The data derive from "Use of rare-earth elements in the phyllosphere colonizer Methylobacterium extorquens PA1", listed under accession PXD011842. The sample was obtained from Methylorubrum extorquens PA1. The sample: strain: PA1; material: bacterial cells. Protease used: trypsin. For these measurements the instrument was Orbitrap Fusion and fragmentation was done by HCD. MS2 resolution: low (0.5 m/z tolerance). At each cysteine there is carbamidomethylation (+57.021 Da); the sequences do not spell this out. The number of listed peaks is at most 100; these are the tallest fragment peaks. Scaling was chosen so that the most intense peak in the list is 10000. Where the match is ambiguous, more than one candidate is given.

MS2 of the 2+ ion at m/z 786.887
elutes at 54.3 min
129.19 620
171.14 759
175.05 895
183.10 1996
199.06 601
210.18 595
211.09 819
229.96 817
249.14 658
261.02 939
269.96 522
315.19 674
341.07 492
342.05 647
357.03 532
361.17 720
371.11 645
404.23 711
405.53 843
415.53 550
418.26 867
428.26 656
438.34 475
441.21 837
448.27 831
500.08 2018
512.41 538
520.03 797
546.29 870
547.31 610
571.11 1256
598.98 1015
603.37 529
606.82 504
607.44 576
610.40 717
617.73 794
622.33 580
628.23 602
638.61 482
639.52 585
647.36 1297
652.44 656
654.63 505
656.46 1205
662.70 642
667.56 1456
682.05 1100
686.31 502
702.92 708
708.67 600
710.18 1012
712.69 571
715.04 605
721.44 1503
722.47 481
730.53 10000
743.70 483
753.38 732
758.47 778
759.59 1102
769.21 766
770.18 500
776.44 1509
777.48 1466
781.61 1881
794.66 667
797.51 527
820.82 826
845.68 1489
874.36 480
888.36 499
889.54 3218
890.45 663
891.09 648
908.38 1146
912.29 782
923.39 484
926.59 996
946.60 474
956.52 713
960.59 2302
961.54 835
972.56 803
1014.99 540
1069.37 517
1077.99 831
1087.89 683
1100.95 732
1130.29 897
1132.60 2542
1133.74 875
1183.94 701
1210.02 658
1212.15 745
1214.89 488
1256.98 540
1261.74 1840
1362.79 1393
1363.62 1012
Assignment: IPTEGDAIETQGWR
Certainty: secure
Mods: none | Matched intensity: 41% | Backbone bonds with an ion: 11 of 13 | Order not shown by the fragments: G5-D6, W13-R14
Matched peaks: {"183.10": "a(2)", "211.09": "b(2)", "361.17": "y(2)", "418.26": "y(3)", "441.21": "b(4)", "546.29": "y(4)", "647.36": "y(5)", "656.46": "a(7)", "682.05": "y(12)++", "721.44": "y(13)-H2O++", "730.53": "y(13)++", "758.47": "y(6)-H2O", "776.44": "y(6)", "797.51": "b(8)", "889.54": "y(7)", "890.45": "y(7) isotope", "926.59": "b(9)", "960.59": "y(8)", "961.54": "y(8) isotope", "1132.60": "y(10)", "1133.74": "y(10) isotope", "1261.74": "y(11)", "1362.79": "y(12)", "1363.62": "y(12) isotope"}